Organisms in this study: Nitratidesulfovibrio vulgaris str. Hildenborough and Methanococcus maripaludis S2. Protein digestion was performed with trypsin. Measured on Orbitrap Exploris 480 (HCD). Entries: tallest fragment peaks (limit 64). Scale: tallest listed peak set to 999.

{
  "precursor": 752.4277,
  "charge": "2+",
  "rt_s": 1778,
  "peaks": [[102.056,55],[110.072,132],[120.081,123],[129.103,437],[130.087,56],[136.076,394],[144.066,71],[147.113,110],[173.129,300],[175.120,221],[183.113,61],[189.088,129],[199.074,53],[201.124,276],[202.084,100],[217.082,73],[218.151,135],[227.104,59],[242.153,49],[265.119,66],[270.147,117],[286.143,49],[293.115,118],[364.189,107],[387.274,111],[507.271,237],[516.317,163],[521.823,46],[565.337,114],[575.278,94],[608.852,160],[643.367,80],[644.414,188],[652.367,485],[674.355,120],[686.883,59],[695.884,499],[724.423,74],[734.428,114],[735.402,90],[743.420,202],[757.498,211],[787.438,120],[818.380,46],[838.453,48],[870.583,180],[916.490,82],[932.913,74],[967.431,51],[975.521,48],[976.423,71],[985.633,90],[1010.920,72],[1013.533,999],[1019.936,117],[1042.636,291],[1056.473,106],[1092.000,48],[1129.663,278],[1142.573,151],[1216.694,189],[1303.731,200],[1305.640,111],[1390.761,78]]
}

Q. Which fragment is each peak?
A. {"175.12": "y1 +R", "387.27": "y3 +IV", "516.32": "y4 +E", "644.41": "y5 +K", "757.50": "y6 +L", "870.58": "y7 +L", "1042.64": "y9 +GD", "521.82": "y9++", "1129.66": "y10 +S", "565.34": "y10++", "1216.69": "y11 +S", "608.85": "y11++", "1303.73": "y12 +S", "652.37": "y12++", "1390.76": "y13 +S", "695.88": "y13++", "201.12": "b2 +LS", "643.37": "y12-H2O++", "686.88": "y13-H2O++", "183.11": "b2-H2O", "270.15": "b3-H2O", "173.13": "a2", "743.42": "p-H2O++", "286.14": "int(GDL)", "102.06": "imm(E)"}

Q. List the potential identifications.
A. LSSSSGDLLKEIVR, high
Probably co-isolated: SLYEPELVEEAAR (2+), giving b3 364.19, y5 575.28, y6 674.36, y7 787.44, y9 1013.53, y10 1142.57, y11 1305.64